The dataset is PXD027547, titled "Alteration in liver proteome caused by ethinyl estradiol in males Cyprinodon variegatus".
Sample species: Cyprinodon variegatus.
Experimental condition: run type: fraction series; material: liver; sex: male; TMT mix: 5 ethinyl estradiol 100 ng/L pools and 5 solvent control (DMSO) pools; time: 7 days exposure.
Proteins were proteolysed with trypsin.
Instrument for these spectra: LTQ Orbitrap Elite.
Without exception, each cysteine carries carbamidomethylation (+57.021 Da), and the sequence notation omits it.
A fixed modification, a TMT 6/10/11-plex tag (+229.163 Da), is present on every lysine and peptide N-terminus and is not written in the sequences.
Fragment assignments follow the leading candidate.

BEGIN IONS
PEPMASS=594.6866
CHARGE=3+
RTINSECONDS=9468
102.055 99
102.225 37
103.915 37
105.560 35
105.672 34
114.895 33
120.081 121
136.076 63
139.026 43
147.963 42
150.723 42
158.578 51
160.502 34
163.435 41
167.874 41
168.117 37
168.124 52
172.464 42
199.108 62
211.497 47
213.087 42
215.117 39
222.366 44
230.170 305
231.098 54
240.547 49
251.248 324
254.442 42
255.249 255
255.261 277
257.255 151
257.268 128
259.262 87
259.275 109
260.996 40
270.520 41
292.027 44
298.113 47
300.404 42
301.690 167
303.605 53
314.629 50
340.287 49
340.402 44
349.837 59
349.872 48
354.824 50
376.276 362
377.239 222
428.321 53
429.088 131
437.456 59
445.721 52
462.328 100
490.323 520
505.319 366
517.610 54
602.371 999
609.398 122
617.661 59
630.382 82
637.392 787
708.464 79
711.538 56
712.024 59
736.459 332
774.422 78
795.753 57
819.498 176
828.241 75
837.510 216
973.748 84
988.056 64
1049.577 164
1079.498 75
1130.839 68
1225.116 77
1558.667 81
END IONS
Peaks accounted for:
- 376.276: y1
- 505.319: y2
- 602.371: y3
- 301.690: y3++
- 377.239: b1
- 490.323: b2
- 637.392: b3
- 736.459: b4
- 837.510: b5
- 819.498: b5-H2O
- 462.328: a2
- 609.398: a3
- 708.464: a4
- 213.087: internal-TE-H2O
- 231.098: internal-TE
- 102.055: immonium E
- 120.081: immonium F
- 230.170: whole tag
Top candidate: FIFVTETLPEK
Match confidence: very strong, 99%
Modifications: only the fixed ones
Chemical formula: C80[13C]8H138N14[15N]2O22
Calculated mass: 1781.0381 Da
Precursor error: -0.1 ppm
Bonds covered: 8 of 10
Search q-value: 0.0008
Protein match: Liver carboxylesterase 2-like (A0A3Q2CHP4)
Location: 539-549
Organism: Cyprinodon variegatus
Precursor neutral mass: 1781.038 Da
Order not shown by the fragments: E6-L8